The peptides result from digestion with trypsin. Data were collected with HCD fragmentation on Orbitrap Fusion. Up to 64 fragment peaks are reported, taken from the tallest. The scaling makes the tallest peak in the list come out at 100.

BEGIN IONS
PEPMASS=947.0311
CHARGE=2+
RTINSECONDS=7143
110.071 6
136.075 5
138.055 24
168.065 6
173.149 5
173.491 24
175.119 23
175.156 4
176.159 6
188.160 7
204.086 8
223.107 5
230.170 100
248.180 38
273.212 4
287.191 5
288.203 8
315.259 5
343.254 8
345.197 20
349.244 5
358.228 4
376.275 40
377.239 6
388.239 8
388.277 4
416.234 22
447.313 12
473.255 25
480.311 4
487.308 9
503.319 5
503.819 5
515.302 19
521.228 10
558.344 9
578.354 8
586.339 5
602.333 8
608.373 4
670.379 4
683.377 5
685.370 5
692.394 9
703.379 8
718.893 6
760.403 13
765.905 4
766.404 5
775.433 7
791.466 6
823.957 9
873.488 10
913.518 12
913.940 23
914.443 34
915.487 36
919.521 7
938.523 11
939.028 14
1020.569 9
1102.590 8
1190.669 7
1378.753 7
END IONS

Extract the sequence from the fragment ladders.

Converting the precursor at m/z 947.0311 (2+) to neutral mass gives 1892.048 Da.

y ions in order from the C-terminus, measured from water plus a proton (19.018):
y1 376.275: +357.257 = K(+229.16)
y2 447.313: +71.038 = A
y3 578.354: +131.041 = M
y4 692.394: +114.040 = N
y5 791.466: +99.072 = V
y(n) 919.521: +128.055 = a gap that fits Q, or A + G (order open)
y(n) 1020.569: +101.048 = T
y(n) 1190.669: +170.100 = a gap that fits A + V, or G + L/I (order open)
y(n) 1378.753: +188.084 = a gap that fits S + T (order open)
The whole peptide (MH+) lies 514.30 above the last y ion, matching a gap that fits E + R, or V + W, after taking off the terminal +229.16 (order open)

In the b series, reading runs from the N-terminus and begins at a proton (1.007):
b1 345.197: +344.190 = D with the terminal +229.16
b2 416.234: +71.037 = A
b3 515.302: +99.068 = V
b4 602.333: +87.031 = S
b5 703.379: +101.046 = T
b6 760.403: +57.024 = G
b7 873.488: +113.085 = L/I
b(n) 1102.590: +229.102 = a gap that fits Q + T (order open)

What the steps support is (tmt)-DAVSTGLT<gap 128.055>VNMAK(tmt); they leave the rest open. Mass does not tell L from I, so L stands for either.

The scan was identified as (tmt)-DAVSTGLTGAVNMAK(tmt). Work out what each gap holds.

GA weighs 128.059, for the gap of 128.055.
Peptide mass: 1892.044 Da (calculated).

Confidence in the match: secure
Matched peaks: 376.275 -> y1; 447.313 -> y2; 578.354 -> y3; 692.394 -> y4; 791.466 -> y5; 919.521 -> y7; 1020.569 -> y8; 1190.669 -> y10; 1378.753 -> y12; 345.197 -> b1; 416.234 -> b2; 515.302 -> b3; 602.333 -> b4; 703.379 -> b5; 760.403 -> b6; 873.488 -> b7; 1102.590 -> b10; 685.370 -> b5-H2O; 388.239 -> a2; 487.308 -> a3; 938.523 -> precursor-NH3++; 230.170 -> whole tag; 939.028 -> precursor-NH3++ isotope